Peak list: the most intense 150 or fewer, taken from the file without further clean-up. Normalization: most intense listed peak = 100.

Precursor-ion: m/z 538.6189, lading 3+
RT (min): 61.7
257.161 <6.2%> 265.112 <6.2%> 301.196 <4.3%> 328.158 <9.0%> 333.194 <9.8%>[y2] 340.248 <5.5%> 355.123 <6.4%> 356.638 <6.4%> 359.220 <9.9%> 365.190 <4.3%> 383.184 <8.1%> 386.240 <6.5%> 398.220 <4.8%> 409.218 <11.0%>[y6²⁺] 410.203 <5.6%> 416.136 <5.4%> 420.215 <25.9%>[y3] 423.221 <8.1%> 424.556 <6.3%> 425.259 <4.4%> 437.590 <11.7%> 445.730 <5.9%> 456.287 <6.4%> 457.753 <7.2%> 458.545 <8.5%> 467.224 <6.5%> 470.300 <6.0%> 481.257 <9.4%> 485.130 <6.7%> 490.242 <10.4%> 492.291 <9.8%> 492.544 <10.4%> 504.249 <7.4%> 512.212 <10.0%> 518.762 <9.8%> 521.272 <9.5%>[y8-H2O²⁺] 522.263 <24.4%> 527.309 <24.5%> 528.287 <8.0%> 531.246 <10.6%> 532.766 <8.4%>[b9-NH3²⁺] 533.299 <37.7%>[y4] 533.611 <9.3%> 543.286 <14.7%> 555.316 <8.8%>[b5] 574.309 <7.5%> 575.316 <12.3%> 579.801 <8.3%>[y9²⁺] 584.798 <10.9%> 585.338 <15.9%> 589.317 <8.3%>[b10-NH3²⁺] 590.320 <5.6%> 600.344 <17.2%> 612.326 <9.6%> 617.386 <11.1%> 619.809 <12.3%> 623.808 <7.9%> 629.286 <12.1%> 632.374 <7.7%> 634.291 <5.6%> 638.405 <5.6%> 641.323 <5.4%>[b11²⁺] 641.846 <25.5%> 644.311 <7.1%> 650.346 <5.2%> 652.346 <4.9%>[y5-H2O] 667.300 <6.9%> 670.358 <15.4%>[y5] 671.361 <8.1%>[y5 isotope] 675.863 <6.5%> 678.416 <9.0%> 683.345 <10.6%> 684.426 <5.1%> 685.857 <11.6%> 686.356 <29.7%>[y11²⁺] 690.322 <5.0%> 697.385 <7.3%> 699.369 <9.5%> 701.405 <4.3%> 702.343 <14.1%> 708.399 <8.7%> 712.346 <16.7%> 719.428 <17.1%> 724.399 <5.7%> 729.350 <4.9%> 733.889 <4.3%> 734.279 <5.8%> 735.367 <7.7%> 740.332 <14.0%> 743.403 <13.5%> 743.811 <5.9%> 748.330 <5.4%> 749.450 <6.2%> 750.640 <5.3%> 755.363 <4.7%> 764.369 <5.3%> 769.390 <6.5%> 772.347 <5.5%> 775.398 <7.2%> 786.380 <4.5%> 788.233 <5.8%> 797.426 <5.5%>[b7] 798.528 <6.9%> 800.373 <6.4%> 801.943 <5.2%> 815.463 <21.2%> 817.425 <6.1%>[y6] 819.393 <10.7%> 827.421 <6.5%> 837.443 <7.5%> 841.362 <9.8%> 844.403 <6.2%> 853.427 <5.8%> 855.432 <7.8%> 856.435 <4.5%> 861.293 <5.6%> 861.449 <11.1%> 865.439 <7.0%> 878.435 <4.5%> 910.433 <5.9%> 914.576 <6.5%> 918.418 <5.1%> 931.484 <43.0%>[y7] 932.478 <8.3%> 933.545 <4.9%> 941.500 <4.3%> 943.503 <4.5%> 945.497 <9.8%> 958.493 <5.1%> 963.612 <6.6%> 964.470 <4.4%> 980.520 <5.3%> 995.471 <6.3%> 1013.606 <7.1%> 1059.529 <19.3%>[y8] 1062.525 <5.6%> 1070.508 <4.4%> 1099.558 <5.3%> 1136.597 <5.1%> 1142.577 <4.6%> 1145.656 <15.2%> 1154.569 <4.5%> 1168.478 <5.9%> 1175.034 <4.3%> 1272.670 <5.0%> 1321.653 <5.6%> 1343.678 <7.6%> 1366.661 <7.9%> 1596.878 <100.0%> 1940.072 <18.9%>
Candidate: KNVNVQNFHISWK (prob. 99%)
PTMs: none
Chemical formula: C74H112N22O19
Calculated monoisotopic mass: 1612.8474 Da
Intensity explained: 19%
Bonds covered: 9 of 12
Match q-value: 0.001
Protein: Alpha-actinin-4 (ACTN4, O43707)
Residues: 181-193
Precursor neutral mass: 1612.835 Da

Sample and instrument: Sample species: Homo sapiens. Recorded for this sample: material: esophageal biopsy. The protease used was trypsin. The experiment used timsTOF Pro 2 as its mass spectrometer.